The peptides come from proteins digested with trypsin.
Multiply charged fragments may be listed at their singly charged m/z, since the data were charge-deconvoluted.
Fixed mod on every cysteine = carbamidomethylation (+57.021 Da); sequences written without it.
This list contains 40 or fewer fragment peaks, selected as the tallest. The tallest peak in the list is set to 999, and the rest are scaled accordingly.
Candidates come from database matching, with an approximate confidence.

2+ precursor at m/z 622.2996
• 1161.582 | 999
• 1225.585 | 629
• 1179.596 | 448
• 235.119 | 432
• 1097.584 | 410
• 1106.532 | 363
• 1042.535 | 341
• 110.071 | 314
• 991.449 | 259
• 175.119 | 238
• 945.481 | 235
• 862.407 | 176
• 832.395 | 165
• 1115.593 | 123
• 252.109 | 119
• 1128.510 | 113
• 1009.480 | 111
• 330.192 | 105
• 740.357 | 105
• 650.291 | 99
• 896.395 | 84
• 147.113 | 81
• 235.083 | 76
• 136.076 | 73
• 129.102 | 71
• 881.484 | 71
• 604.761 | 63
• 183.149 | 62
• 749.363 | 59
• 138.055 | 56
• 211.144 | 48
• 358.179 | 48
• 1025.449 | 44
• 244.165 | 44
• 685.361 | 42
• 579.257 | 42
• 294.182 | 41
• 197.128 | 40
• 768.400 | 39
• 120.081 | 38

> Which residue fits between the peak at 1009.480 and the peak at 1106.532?
Peak-to-peak difference 97.052; matches proline (P), residue mass 97.053.

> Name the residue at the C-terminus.
R = arginine.

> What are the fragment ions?
175.119 y1; 579.257 y5; 650.291 y6; 749.363 y7; 896.395 y8; 1009.480 y9; 1106.532 y10; 235.119 b2; 685.361 y7-CH4SO; 832.395 y8-CH4SO; 945.481 y9-CH4SO; 1042.535 y10-CH4SO; 330.192 b3-H2O; 358.179 internal-PLM(ox); 110.071 H immonium

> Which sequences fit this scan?
HPLM(ox)VAAM(ox)ADR - high, 99%

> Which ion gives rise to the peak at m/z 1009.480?
The m/z 1009.480 peak is y9, meaning the last 9 residues (LMVAAMADR), charge 1+.